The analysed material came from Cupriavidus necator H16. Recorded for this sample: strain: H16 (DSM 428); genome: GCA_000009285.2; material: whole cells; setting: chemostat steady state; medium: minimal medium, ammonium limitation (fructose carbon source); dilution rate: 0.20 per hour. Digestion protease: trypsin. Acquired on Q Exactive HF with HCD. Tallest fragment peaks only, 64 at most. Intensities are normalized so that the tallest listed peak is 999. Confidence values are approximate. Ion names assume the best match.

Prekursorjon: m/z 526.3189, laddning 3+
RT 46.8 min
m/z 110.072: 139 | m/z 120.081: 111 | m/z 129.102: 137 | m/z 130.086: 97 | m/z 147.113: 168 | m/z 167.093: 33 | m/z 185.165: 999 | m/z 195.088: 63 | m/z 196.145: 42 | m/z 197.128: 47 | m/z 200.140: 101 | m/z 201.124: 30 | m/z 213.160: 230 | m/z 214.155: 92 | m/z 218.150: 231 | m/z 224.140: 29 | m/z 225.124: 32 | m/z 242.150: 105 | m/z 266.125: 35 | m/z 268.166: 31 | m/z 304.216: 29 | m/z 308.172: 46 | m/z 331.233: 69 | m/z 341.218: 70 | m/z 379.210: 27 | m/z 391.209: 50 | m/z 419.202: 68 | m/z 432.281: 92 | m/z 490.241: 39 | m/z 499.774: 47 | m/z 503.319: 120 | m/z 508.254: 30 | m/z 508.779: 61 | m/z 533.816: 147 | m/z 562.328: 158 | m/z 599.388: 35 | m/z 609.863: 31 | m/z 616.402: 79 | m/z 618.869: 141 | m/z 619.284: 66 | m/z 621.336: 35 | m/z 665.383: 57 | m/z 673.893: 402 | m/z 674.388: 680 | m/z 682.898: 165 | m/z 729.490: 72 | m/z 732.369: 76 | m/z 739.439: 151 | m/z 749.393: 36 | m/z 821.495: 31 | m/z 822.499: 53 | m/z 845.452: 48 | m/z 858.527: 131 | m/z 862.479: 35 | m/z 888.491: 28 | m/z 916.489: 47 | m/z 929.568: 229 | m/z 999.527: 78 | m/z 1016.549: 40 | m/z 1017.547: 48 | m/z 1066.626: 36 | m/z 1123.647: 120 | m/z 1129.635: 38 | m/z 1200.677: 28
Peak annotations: imm. H (110.072); y1-H2O (129.102); y1-NH3 (130.086); y1 (147.113); internal GH-CO (167.093); a2 (185.165); internal GH (195.088); y2-H2O (200.140); y2-NH3 (201.124); b2 (213.160); internal IQ-CO (214.155); y2 (218.150); internal IQ (242.150); internal GHA (266.125); internal LGH (308.172); y3 (331.233); b3 (341.218); internal LGHA (379.210); y4 (432.281); y5 (503.319); y10 2+ (533.816); y11 2+ (562.328); y12-H2O 2+ (609.863); y6 (616.402); y12 2+ (618.869); y13-H2O 2+ (673.893); y13-NH3 2+ (674.388); y13 2+ (682.898); y7 (729.490); y14 2+ (739.439); y8 (858.527); y9 (929.568); y10 (1066.626); y11 (1123.647)
Matches: {"VIQLGHAELLATLAK": 0.99}
Chemical formula: C72H125N19O20; Theoretical neutral mass: 1575.9348 Da; Share of listed intensity explained: 80%; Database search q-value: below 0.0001; From protein: PRTRC system ParB family protein (parB2, Q7WX30); Protein positions: 159-173; Taxon: Cupriavidus necator; Precursor neutral mass: 1575.935 Da